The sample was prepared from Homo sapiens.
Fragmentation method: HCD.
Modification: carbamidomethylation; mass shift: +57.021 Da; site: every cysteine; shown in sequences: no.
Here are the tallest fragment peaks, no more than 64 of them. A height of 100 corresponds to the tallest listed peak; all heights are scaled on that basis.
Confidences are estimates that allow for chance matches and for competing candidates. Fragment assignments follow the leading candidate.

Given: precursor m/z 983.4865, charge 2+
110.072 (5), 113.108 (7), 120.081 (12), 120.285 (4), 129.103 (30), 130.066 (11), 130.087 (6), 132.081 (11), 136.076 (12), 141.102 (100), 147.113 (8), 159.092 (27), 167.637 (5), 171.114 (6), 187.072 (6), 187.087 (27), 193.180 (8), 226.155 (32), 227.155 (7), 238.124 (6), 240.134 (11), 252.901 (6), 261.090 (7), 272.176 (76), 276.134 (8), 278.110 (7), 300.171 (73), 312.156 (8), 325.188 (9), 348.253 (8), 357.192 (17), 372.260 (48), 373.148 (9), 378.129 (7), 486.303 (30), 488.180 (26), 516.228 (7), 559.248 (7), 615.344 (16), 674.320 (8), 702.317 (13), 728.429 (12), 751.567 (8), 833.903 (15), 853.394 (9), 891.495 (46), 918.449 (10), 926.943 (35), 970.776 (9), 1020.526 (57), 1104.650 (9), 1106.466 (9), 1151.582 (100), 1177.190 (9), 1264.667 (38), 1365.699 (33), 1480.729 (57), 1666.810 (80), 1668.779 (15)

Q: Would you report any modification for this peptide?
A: No reportable modification.

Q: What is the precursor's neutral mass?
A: The value is 1964.958 Da, the product of (m/z − 1.00728) and 2.

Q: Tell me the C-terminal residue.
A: Lysine, symbol K.

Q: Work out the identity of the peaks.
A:
147.113 → y1+ +K
372.260 → y3+ +PK
486.303 → y4+ +N
615.344 → y5+ +E
728.429 → y6+ +L
891.495 → y7+ +Y
1020.526 → y8+ +E
1151.582 → y9+ +M
1264.667 → y10+ +L
1365.699 → y11+ +T
1480.729 → y12+ +D
1666.810 → y14+ +GE
833.903 → y14++
926.943 → y15++ +W
300.171 → b2+ +IW
357.192 → b3+ +G
702.317 → b6+ +EDT
129.103 → y1-H2O+
130.087 → y1-NH3+
272.176 → a2+
187.072 → internal GE
226.155 → internal PK
261.090 → internal ME
373.148 → internal WGE
488.180 → internal WGED
136.076 → Y immonium
159.092 → W immonium

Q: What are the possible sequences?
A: IWGEDTLMEYLENPKK, probability 0.99